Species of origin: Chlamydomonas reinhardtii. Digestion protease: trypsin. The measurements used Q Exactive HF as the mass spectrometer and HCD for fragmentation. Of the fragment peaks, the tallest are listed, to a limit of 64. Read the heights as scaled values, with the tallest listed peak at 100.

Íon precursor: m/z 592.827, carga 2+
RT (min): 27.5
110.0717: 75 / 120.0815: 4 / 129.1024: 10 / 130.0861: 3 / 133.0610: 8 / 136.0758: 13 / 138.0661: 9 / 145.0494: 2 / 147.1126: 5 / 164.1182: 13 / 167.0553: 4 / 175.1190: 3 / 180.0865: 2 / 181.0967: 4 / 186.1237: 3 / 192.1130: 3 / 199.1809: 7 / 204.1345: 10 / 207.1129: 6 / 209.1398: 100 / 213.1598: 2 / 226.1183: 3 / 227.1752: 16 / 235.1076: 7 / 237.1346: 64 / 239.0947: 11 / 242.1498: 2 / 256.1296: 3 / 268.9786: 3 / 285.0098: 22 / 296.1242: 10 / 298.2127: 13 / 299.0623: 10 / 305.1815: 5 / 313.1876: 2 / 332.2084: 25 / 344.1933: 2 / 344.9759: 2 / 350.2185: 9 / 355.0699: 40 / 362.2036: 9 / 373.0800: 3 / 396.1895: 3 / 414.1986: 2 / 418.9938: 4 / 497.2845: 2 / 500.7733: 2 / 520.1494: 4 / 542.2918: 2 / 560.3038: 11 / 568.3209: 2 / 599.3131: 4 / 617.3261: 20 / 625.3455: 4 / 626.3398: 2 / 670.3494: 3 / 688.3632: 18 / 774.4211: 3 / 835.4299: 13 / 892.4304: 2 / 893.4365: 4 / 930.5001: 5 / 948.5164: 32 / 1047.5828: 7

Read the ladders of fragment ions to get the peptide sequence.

With a charge of 2+, the precursor at m/z 592.827 amounts to 1183.639 Da as a neutral molecule.

For the y series, read from the C-terminus and start from water plus a proton (19.018):
y1 147.1126: +128.0948 = K
y2 204.1345: +57.0219 = G
y3 305.1815: +101.0470 = T
y4 362.2036: +57.0221 = G
y6 560.3038: +198.1002 = a gap that may be P + T (this step gives no order)
y7 617.3261: +57.0223 = G
y8 688.3632: +71.0371 = A
y9 835.4299: +147.0667 = F
y10 948.5164: +113.0865 = L/I
y11 1047.5828: +99.0664 = V
Mass difference, last y ion to MH+: 137.06 = H

b ladder as read from the N-terminus, with a proton (1.007) as the base:
b2 237.1346: +236.1273 = a gap that may be H + V (this step gives no order)
b3 350.2185: +113.0839 = L/I
b4 497.2845: +147.0660 = F
b5 568.3209: +71.0364 = A
b6 625.3455: +57.0246 = G

Putting the steps together: HVLFAG[198.1002 Da]GTGK. This is not a full sequence. L is written for L/I.

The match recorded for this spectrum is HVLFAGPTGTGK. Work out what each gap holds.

Gap 198.1002 -> PT (198.100)
The whole peptide comes to 1183.635 Da, against 1183.639 measured.

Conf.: firm
Fragment ions:
110.0717  H immonium
120.0815  F immonium
129.1024  y1-H2O
130.0861  y1-NH3
147.1126  y1
186.1237  y2-H2O
204.1345  y2
209.1398  a2
213.1598  internal-VL
226.1183  internal-AGP
237.1346  b2
256.1296  internal-GPT
305.1815  y3
332.2084  b3-H2O
344.1933  y4-H2O
350.2185  b3
362.2036  y4
414.1986  internal-PTGTG
497.2845  b4
542.2918  y6-H2O
560.3038  y6
568.3209  b5
599.3131  y7-H2O
617.3261  y7
625.3455  b6
670.3494  y8-H2O
688.3632  y8
835.4299  y9
930.5001  y10-H2O
948.5164  y10
1047.5828  y11